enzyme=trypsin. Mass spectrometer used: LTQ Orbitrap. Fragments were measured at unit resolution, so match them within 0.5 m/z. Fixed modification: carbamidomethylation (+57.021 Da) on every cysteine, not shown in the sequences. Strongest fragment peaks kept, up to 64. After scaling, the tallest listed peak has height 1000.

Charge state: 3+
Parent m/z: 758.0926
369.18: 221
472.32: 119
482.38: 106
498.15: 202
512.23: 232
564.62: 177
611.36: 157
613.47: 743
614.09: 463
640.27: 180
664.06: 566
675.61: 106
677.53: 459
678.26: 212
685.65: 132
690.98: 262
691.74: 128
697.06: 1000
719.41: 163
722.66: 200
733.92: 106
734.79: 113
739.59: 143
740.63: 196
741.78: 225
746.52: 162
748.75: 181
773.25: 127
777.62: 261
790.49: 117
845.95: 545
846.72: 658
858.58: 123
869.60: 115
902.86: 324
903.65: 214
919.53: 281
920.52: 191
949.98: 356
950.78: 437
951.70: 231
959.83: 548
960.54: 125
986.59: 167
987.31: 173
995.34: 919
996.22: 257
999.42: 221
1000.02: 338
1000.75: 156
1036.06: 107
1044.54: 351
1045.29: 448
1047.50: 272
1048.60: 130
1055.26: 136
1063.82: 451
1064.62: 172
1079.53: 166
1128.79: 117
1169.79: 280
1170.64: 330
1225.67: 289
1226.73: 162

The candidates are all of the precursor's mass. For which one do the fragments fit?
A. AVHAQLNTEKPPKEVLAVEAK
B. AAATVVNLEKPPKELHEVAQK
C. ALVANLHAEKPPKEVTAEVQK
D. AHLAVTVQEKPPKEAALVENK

ALVANLHAEKPPKEVTAEVQK, option C.

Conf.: 99%
Fragment ions: [(697.06, "y19+++"), (995.34, "y18++"), (613.47, "y11++"), (664.06, "y18+++"), (959.83, "y17++"), (845.95, "y15++"), (677.53, "y12++"), (1063.82, "b20++"), (949.98, "b18++"), (1044.54, "y19++"), (1000.02, "b19++"), (902.86, "y16++"), (1225.67, "y11"), (919.53, "b9"), (1047.50, "b10"), (777.62, "y14++"), (920.52, "b9 13C"), (640.27, "y17+++"), (719.41, "b7"), (1226.73, "y11 13C"), (685.65, "b13++"), (1048.60, "b10 13C"), (1128.79, "y10"), (790.49, "b8")]